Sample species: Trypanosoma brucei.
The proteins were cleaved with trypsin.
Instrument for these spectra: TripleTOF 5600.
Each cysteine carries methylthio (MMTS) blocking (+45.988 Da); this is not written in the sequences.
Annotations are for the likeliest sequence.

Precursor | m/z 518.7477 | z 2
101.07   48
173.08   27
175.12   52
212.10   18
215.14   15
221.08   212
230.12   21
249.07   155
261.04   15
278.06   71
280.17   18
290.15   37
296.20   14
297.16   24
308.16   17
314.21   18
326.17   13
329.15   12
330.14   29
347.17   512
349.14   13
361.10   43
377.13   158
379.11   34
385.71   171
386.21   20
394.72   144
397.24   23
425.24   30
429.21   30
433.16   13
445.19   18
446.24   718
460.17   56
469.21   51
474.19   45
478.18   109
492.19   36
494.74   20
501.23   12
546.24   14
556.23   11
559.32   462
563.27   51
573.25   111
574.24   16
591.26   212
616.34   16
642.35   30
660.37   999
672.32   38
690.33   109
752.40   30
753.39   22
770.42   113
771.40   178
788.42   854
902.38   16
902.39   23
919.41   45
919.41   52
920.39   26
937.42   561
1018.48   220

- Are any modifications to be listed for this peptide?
  Nope.

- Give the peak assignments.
  imm Q at 101.07; y1 at 175.12; internal QT-H2O at 212.10; internal TL at 215.14; a2 at 221.08; internal QT at 230.12; b2 at 249.07; internal CQ at 278.06; y5++ at 280.17; y2 at 290.15; internal TLV-H2O at 296.20; internal TLV at 314.21; y3-NH3 at 330.14; y3 at 347.17; a3 at 349.14; internal CQT-H2O at 361.10; b3 at 377.13; internal CQT at 379.11; y7-H2O++ at 385.71; y7-NH3++ at 386.21; y7++ at 394.72; y4-NH3 at 429.21; y4 at 446.24; b4-H2O at 460.17; y8++ at 469.21; b4 at 478.18; internal CQTL at 492.19; y5 at 559.32; a5 at 563.27; b5-H2O at 573.25; b5-NH3 at 574.24; b5 at 591.26; y6-H2O at 642.35; y6 at 660.37; b6-H2O at 672.32; b6 at 690.33; y7-H2O at 770.42; y7-NH3 at 771.40; y7 at 788.42; y8-H2O at 919.41; y8-NH3 at 920.39; y8 at 937.42

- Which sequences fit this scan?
  VCQTLVGDR 99%

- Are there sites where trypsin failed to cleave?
  None.

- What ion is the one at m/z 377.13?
  The peak at m/z 377.13 is assigned to b3, which represents the first 3 residues (VCQ), charge 1+.

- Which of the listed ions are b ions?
  b2, b3, b4, b5 and b6.

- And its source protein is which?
  Dynein light chain, putative (Tb11.02.5620, Q384P4), residues 34 to 42.